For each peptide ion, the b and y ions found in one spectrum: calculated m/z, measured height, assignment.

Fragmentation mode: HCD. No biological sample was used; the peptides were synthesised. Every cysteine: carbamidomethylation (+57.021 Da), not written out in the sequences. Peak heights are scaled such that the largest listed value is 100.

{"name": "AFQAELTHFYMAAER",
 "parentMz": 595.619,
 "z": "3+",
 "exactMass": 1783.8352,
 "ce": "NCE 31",
 "data": [[175.119,11,"y1"],[219.113,24,"b2"],[304.162,3,"y2"],[347.171,9,"b3"],[375.199,7,"y3"],[418.208,1,"b4"],[446.236,17,"y4"],[512.737,34,"y8++"],[563.261,20,"y9++"],[577.276,27,"y5"],[619.803,14,"y10++"],[684.324,25,"y11++"],[719.843,100,"y12++"],[740.340,39,"y6"],[741.348,7,"b13++"],[761.383,1,"b7"],[783.872,40,"y13++"],[857.406,4,"y14++"],[887.408,47,"y7"],[1024.467,29,"y8"],[1125.515,16,"y9"],[1238.599,5,"y10"],[1367.641,2,"y11"]]}

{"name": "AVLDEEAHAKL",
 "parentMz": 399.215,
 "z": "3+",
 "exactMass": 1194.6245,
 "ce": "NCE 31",
 "data": [[132.102,24,"y1"],[171.113,77,"b2"],[234.650,3,"y4++"],[260.197,27,"y2"],[270.169,4,"y5++"],[331.234,27,"y3"],[334.690,4,"y6++"],[399.211,12,"y7++"],[456.725,63,"y8++"],[468.293,38,"y4"],[513.267,36,"y9++"],[539.330,39,"y5"],[668.373,34,"y6"],[797.415,54,"y7"],[912.442,100,"y8"],[1025.526,2,"y9"]]}

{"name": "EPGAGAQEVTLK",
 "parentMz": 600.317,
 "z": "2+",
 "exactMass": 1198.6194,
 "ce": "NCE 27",
 "data": [[147.113,22,"y1"],[227.103,3,"b2"],[260.197,16,"y2"],[355.161,2,"b4"],[359.211,4,"y6++"],[361.245,49,"y3"],[394.729,2,"y7++"],[423.240,7,"y8++"],[458.759,8,"y9++"],[460.313,17,"y4"],[483.220,1,"b6"],[487.269,16,"y10++"],[535.796,26,"y11++"],[589.356,28,"y5"],[717.414,47,"y6"],[788.451,30,"y7"],[845.473,100,"y8"],[916.510,4,"y9"],[973.531,22,"y10"]]}

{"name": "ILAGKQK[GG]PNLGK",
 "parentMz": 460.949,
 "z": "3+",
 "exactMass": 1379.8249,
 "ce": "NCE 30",
 "data": [[147.113,4,"y1"],[204.134,12,"y2"],[227.175,12,"b2"],[317.218,4,"y3"],[431.261,1,"y4"],[513.806,9,"y8++"],[528.314,22,"y5"],[542.317,21,"y9++"],[577.836,100,"y10++"],[634.378,43,"y11++"],[770.452,6,"y6"],[898.510,5,"y7"],[1083.627,1,"y9"]]}

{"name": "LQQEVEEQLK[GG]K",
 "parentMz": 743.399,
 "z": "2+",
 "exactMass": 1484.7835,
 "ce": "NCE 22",
 "data": [[147.113,30,"y1"],[242.150,72,"b2"],[389.251,19,"y2"],[499.251,18,"b4"],[598.320,19,"b5"],[622.828,77,"y9++"],[686.857,31,"y10++"],[727.362,32,"b6"],[759.436,29,"y5"],[888.479,69,"y6"],[984.463,21,"b8"],[987.547,44,"y7"],[1116.589,41,"y8"],[1244.648,100,"y9"]]}

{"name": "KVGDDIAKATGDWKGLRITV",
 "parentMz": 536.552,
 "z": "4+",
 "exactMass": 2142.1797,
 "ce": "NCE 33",
 "data": [[118.086,12,"y1"],[219.134,8,"y2"],[228.171,6,"b2"],[393.763,20,"y7++"],[400.219,6,"b4"],[449.753,4,"b9++"],[482.281,8,"y13+++"],[486.803,100,"y8++"],[488.319,12,"y4"],[500.277,2,"b10++"],[505.960,4,"y14+++"],[515.246,18,"b5"],[528.788,2,"b11++"],[543.654,10,"y15+++"],[572.827,6,"y10++"],[581.997,6,"y16+++"],[586.301,48,"b12++"],[601.403,6,"y5"],[623.351,12,"y11++"],[628.330,10,"b6"],[639.346,32,"y18+++"],[658.425,96,"y6"],[658.870,28,"y12++"],[672.369,28,"y19+++"],[679.341,6,"b13++"],[699.367,10,"b7"],[722.917,18,"y13++"],[758.436,14,"y14++"],[786.520,10,"y7"],[827.462,2,"b8"]]}

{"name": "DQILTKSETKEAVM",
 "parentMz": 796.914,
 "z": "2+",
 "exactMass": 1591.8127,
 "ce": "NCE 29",
 "data": [[150.058,5,"y1"],[244.093,100,"b2"],[249.127,8,"y2"],[357.177,57,"b3"],[449.206,2,"y4"],[470.261,13,"b4"],[511.763,1,"y9++"],[562.287,2,"y10++"],[571.309,8,"b5"],[577.301,3,"y5"],[618.829,4,"y11++"],[637.335,13,"b11++"],[672.854,27,"b12++"],[675.371,8,"y12++"],[678.349,4,"y6"],[699.404,3,"b6"],[722.388,15,"b13++"],[739.400,6,"y13++"],[786.436,4,"b7"],[807.392,2,"y7"],[894.424,8,"y8"],[915.478,6,"b8"],[1016.526,5,"b9"],[1022.519,10,"y9"],[1123.566,10,"y10"],[1144.621,3,"b10"],[1236.650,5,"y11"],[1273.663,1,"b11"],[1344.701,1,"b12"]]}